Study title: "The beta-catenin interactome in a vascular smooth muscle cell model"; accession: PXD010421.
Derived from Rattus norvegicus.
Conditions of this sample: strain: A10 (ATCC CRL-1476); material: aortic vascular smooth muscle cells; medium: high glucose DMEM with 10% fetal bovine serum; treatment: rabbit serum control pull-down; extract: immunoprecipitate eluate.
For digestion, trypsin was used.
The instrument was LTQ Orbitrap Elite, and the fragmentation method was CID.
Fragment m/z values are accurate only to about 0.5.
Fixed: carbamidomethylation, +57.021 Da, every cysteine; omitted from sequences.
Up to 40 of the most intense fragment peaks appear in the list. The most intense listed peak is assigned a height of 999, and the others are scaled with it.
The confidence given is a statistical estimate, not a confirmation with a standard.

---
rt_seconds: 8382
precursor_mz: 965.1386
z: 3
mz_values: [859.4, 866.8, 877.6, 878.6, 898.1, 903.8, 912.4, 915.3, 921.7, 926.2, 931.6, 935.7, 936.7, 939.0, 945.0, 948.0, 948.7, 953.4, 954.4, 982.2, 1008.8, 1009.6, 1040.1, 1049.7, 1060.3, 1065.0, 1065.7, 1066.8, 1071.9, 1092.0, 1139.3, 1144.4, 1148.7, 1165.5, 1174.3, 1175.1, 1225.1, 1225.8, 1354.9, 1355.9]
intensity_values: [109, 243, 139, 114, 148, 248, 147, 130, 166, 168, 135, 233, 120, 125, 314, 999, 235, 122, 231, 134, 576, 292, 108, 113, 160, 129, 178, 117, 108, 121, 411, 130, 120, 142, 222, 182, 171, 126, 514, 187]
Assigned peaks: y_7 at 912.4, y_14^2+ at 866.8, y_17^2+ +GN(+0.98)L at 1008.8, y_18^2+ +L at 1065.7, y_19^2+ +F at 1139.3, y_21^2+ +TA at 1225.1, y_23^2+ +PY at 1354.9, b_8 at 877.6, b_10 +GN(+0.98) at 1049.7, b_8-H2O at 859.4
Plausible peptides:
1. SPPYTAFLGN(+0.98)LPYDVTEDSIKDFFR (prob. 75%)